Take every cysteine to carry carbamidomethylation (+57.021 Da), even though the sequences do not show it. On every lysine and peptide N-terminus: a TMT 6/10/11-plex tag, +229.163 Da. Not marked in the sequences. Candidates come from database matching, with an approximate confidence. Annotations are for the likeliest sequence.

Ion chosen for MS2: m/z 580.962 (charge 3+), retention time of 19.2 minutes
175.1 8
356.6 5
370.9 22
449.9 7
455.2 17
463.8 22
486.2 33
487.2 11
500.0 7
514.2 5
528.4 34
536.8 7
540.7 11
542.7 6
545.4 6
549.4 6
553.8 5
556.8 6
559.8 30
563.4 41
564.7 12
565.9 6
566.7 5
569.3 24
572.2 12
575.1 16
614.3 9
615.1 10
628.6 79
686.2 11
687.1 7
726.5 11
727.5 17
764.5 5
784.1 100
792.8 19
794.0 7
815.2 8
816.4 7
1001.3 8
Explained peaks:
y(1) +R	175.1
y(4) +PVD	486.2
y(5) +E	615.1
y(6) +A	686.2
y(7) +E	815.2
y(9) +GE	1001.3
b(5)++	370.9
b(8)++ +GEE	528.4
b(9)++ +A	563.4
b(10)++ +E	628.6
b(12)++ +PV	726.5
b(13)++ +D	784.1
y(10)-H2O++	556.8
b(7)-NH3++ or b(7)-H2O++	455.2
b(7)++ or y(8)-H2O++	463.8
precursor-H2O+++	575.1
y(4) 13C	487.2
Leading candidate: RGPAEGEEAEPVDR 0.99
Precursor neutral mass: 1739.864 Da

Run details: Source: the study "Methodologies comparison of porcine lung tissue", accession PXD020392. Sample from Sus scrofa domesticus. Sample details: material: lung tissue; tmt mix: control and hydrogen sulfide inhalation lung samples; fraction: fraction 4. The peptides come from proteins digested with trypsin. The measurements used Orbitrap Fusion Lumos as the mass spectrometer and CID for fragmentation. Fragment tolerance: 0.5 m/z.